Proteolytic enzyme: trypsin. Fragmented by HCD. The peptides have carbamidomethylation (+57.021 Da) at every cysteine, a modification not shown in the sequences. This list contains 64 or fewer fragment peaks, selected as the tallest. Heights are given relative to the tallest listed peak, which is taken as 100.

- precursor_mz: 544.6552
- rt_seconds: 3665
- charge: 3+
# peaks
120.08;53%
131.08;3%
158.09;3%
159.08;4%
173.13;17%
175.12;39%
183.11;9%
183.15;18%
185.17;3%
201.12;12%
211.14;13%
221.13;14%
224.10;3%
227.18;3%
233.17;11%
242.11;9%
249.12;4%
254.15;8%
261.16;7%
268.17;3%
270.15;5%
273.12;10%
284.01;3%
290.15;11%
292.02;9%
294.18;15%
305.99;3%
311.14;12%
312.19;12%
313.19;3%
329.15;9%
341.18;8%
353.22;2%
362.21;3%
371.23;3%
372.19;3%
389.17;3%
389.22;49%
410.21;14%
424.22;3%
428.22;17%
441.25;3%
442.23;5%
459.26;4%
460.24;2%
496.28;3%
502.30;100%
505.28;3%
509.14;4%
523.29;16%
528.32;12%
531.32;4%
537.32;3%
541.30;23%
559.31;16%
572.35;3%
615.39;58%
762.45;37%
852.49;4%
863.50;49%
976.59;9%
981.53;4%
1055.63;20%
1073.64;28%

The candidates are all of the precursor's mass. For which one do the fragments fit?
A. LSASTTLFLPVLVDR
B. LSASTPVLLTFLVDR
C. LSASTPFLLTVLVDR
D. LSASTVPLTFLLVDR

Candidate D, LSASTVPLTFLLVDR.

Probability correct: 0.99
Fragment ions:
| m/z | ion |
|---|---|
| 120.08 | F immonium |
| 131.08 | SA-CO internal |
| 158.09 | y1-NH3 |
| 159.08 | SA internal |
| 173.13 | a2 |
| 175.12 | y1 |
| 183.11 | b2-H2O |
| 183.15 | PL-CO internal |
| 201.12 | b2 |
| 211.14 | PL internal |
| 221.13 | TF-CO internal |
| 227.18 | LL internal |
| 233.17 | FL-CO internal |
| 249.12 | TF internal |
| 254.15 | b3-H2O |
| 261.16 | FL internal |
| 273.12 | y2-NH3 |
| 290.15 | y2 |
| 294.18 | PLT-H2O internal |
| 312.19 | PLT internal |
| 341.18 | b4-H2O |
| 362.21 | LTF internal |
| 372.19 | y3-NH3 |
| 389.22 | y3 |
| 442.23 | b5-H2O |
| 459.26 | PLTF internal |
| 460.24 | b5 |
| 502.30 | y4 |
| 528.32 | y9-H2O²⁺ |
| 531.32 | a6 |
| 537.32 | y9²⁺ |
| 541.30 | b6-H2O |
| 559.31 | b6 |
| 572.35 | PLTFL internal |
| 615.39 | y5 |
| 762.45 | y6 |
| 852.49 | b9-H2O |
| 863.50 | y7 |
| 976.59 | y8 |
| 1055.63 | y9-H2O |
| 1073.64 | y9 |